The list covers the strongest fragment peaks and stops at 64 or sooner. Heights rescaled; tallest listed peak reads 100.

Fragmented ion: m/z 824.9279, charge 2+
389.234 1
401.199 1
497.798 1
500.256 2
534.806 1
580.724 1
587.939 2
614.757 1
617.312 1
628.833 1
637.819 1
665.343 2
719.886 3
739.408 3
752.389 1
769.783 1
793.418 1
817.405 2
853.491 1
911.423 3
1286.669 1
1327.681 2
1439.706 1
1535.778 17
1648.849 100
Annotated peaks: y3 389.234; b8 853.491; y13 1535.778; parent 1648.849
Peptide matches:
* IPLTEGKNDYELEK (prob. 60%)
* something unlisted (prob. 40%)

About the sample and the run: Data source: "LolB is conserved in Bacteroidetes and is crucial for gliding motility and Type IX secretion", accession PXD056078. The sample comes from Flavobacterium johnsoniae. The peptides come from proteins digested with trypsin. Acquisition was done on timsTOF Pro.